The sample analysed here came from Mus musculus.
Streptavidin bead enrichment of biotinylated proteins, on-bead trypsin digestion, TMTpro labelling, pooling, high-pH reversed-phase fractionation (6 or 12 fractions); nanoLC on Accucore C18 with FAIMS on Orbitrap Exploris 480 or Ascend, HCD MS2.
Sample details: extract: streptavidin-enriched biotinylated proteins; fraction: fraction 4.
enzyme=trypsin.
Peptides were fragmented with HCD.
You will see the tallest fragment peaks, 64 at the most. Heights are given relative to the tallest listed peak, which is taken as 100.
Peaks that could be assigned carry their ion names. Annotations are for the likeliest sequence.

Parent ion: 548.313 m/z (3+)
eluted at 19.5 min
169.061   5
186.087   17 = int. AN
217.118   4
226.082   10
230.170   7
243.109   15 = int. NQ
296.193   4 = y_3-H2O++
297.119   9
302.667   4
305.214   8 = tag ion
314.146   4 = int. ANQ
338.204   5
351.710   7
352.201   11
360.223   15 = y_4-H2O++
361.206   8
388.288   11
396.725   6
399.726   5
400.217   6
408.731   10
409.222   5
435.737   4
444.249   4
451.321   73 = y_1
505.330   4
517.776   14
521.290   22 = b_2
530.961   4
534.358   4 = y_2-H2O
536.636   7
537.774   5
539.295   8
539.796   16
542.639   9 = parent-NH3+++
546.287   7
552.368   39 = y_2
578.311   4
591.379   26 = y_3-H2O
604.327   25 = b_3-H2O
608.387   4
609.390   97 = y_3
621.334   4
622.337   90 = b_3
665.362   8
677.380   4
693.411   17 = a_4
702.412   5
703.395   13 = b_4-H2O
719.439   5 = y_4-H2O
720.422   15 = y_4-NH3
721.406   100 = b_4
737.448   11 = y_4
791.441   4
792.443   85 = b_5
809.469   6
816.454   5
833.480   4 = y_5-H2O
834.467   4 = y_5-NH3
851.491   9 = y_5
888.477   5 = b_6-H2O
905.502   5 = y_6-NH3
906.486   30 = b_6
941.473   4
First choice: [TMTpro]-TDTVANQGTK[TMTpro] (99%)
Bonds covered: 8 of 9
Stretches of unproven order: T1-D2